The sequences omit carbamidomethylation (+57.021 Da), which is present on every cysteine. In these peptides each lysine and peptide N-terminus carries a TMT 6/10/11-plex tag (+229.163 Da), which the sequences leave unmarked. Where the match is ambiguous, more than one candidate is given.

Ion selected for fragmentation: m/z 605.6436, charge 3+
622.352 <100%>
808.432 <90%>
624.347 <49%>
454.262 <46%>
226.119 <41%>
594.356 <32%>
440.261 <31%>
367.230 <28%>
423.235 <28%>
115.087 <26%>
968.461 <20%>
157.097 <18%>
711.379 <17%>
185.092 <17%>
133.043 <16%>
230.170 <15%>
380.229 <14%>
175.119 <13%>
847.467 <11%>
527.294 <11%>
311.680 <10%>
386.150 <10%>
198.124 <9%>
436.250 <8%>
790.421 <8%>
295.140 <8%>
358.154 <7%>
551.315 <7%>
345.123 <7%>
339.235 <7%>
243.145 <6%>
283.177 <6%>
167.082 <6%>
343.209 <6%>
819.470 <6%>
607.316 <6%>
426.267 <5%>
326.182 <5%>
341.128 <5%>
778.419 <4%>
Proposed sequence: HSPAPQCPSPSPPAR - 99%
Chemical formula: C75[13C]4H124N23[15N]O23S | Theoretical neutral mass: 1813.9096 Da | Precursor error: -0.4 ppm | Matched intensity: 90% | Neutral mass: 1813.909 Da | Order not fixed by the main ion series: P5-Q6, P13-A14
Peak annotations:
622.352 <100%> = b4+
808.432 <90%> = y8+
624.347 <49%> = y6+
454.262 <46%> = b2+
226.119 <41%> = internal-PQ
594.356 <32%> = a4+
440.261 <31%> = y4+
367.230 <28%> = b1+
423.235 <28%> = y4-NH3+
115.087 <26%> = ?
968.461 <20%> = y9+
157.097 <18%> = internal-SP-CO
711.379 <17%> = y7+
185.092 <17%> = internal-SP
133.043 <16%> = immonium C(cam)
230.170 <15%> = tag ion
380.229 <14%> = ?
175.119 <13%> = y1+
847.467 <11%> = b6+
527.294 <11%> = y5+
311.680 <10%> = b4++
386.150 <10%> = internal-PQC
198.124 <9%> = internal-PQ-CO
436.250 <8%> = b2-H2O+
790.421 <8%> = y8-H2O+
295.140 <8%> = ?
358.154 <7%> = ?
551.315 <7%> = b3+
345.123 <7%> = internal-CPS
339.235 <7%> = a1+
243.145 <6%> = ?
283.177 <6%> = ?
167.082 <6%> = internal-SP-H2O
343.209 <6%> = y3+
819.470 <6%> = a6+
607.316 <6%> = y6-NH3+
426.267 <5%> = a2+
326.182 <5%> = y3-NH3+
341.128 <5%> = ?
778.419 <4%> = ?

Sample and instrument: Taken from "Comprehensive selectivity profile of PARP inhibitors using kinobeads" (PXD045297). The sample was sourced from Homo sapiens. The sample: material: lysate mix of HEK293, K-562, HepG2 cells and placenta; method: kinobeads pull-down, TMT labelled. The protein sample was treated with trypsin for digestion.